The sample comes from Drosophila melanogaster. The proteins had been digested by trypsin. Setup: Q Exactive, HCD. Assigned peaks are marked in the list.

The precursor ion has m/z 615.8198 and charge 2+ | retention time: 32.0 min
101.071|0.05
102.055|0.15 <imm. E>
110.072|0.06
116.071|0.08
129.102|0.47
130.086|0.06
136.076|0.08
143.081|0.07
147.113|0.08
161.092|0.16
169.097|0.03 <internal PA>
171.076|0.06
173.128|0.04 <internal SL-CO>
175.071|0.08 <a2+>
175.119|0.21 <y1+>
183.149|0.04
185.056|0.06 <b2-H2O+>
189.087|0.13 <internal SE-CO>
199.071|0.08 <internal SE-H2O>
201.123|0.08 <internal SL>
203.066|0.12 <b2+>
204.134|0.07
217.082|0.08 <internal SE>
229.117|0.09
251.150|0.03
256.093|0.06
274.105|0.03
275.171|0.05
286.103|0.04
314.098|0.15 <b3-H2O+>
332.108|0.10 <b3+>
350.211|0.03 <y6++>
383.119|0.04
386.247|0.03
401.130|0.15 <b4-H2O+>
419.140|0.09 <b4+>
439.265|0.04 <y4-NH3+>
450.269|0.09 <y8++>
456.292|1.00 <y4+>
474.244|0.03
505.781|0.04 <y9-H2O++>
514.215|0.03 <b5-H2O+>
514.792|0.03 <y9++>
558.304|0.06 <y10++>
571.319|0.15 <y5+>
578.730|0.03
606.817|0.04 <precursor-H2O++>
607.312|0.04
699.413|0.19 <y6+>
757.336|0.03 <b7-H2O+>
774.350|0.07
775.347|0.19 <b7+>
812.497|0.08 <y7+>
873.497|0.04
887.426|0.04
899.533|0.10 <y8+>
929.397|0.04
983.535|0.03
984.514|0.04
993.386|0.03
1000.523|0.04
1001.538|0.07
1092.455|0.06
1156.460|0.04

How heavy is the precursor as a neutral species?
Multiplying (m/z − 1.00728) by 2 gives a neutral mass of 1229.625 Da.

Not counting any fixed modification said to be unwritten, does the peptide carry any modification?
No modifications to list.

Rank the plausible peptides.
#1 DSESLKDPALR, near certain

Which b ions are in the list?
b2, b3, b4 and b7.

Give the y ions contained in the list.
y1, y4, y5, y6, y7, y8, y9 and y10.

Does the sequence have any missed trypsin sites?
Total missed: 1 (after K6).